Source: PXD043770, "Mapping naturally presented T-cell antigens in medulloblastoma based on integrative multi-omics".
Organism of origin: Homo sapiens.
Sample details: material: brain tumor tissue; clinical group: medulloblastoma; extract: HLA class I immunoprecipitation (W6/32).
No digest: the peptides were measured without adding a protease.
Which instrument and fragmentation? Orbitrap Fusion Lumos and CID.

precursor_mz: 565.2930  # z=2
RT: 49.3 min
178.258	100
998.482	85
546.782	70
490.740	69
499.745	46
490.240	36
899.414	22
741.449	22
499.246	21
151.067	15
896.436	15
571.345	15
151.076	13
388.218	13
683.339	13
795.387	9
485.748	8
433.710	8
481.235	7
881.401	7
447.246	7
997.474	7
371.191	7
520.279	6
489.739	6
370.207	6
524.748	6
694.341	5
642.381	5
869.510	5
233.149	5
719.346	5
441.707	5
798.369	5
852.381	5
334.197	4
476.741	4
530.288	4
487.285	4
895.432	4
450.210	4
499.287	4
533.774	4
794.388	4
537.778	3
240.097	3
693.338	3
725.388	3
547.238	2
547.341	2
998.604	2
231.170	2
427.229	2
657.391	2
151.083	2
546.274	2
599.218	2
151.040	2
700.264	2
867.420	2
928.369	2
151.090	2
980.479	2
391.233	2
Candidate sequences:
  KVYEYDTVI [0.99]
Error: +1.0 ppm
Intensity explained: 36%
Bonds covered: 6 of 8
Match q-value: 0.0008
Protein's organism: Homo sapiens
Neutral mass: 1128.571 Da
Residues whose order the peaks leave open: K1-Y3
Fragment annotation:
178.258	100 "none"
998.482	85 "b8"
546.782	70 "none"
490.740	69 "b8-18^2+"
499.745	46 "b8^2+"
490.240	36 "none"
899.414	22 "b7"
741.449	22 "none"
499.246	21 "none"
151.067	15 "none"
896.436	15 "none"
571.345	15 "none"
151.076	13 "none"
388.218	13 "none"
683.339	13 "b5"
795.387	9 "none"
485.748	8 "none"
433.710	8 "none"
481.235	7 "none"
881.401	7 "b7-18"
447.246	7 "y4"
997.474	7 "none"
371.191	7 "none"
520.279	6 "b4"
489.739	6 "none"
370.207	6 "none"
524.748	6 "none"
694.341	5 "none"
642.381	5 "none"
869.510	5 "none"
233.149	5 "none"
719.346	5 "none"
441.707	5 "none"
798.369	5 "b6"
852.381	5 "none"
334.197	4 "none"
476.741	4 "none"
530.288	4 "none"
487.285	4 "none"
895.432	4 "none"
450.210	4 "b7^2+"
499.287	4 "none"
533.774	4 "none"
794.388	4 "none"
537.778	3 "none"
240.097	3 "none"
693.338	3 "none"
725.388	3 "none"
547.238	2 "none"
547.341	2 "none"
998.604	2 "none"
231.170	2 "y2"
427.229	2 "none"
657.391	2 "none"
151.083	2 "none"
546.274	2 "none"
599.218	2 "none"
151.040	2 "none"
700.264	2 "none"
867.420	2 "none"
928.369	2 "none"
151.090	2 "none"
980.479	2 "b8-18"
391.233	2 "b3"
Likely co-fragmented peptide: RIM(ox)EFTTTL, 2+, precursor 564.29. Ions: 233.149 -> y2, 334.197 -> y3, 546.274 -> b4, 693.338 -> b5, 794.388 -> b6, 895.432 -> b7